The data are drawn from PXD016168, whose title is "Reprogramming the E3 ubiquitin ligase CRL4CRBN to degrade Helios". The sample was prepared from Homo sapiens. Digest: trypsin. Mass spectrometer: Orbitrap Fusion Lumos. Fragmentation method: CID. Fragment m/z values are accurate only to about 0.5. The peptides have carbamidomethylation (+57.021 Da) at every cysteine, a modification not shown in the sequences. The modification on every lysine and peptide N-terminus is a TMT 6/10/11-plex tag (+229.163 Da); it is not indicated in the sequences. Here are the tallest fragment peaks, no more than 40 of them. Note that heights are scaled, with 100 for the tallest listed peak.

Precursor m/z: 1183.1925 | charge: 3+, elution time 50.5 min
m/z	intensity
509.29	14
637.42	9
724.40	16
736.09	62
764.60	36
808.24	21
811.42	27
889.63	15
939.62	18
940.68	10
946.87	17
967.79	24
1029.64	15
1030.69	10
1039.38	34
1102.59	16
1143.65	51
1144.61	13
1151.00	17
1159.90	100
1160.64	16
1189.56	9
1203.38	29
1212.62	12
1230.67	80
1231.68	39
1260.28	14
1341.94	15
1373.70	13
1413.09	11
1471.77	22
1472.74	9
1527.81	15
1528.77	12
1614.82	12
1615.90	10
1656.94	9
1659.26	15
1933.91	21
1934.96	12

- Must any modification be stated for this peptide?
  No.

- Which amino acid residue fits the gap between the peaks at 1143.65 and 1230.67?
  Taking the difference yields 87.02, in agreement with serine (S), residue mass 87.03.

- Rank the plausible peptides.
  {"GYSQSNYNSPGSGQNYSGPPSSYQSSQGGYGR": "99%"}

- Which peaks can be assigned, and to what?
  509.29 (y(5)), 637.42 (y(6)), 724.40 (y(7)), 736.09 (y(14)^2), 764.60 (y(15)^2), 808.24 (y(16)^2), 811.42 (y(8)), 889.63 (y(17)^2), 939.62 (y(9)), 940.68 (y(9) iso1), 946.87 (y(18)^2), 967.79 (b(16)^2), 1029.64 (b(7)), 1030.69 (b(7) iso1), 1039.38 (y(20)^2 or b(18)^2), 1102.59 (y(10)), 1143.65 (b(8)), 1144.61 (b(8) iso1), 1159.90 (y(23)^2), 1189.56 (y(11)), 1203.38 (y(24)^2), 1212.62 (b(9)-H2O), 1230.67 (b(9)), 1231.68 (b(9) iso1), 1260.28 (y(25)^2), 1341.94 (y(26)^2), 1373.70 (y(13)), 1413.09 (b(25)^2), 1471.77 (b(12)), 1472.74 (b(12) iso1), 1527.81 (y(15)), 1614.82 (y(16)), 1615.90 (y(16) iso1), 1656.94 (b(14)), 1933.91 (b(16)), 1934.96 (b(16) iso1)

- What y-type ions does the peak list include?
  y5, y6, y7, y8, y9, y10, y11, y13, y14, y15, y16, y17, y18, y23, y24, y25 and y26.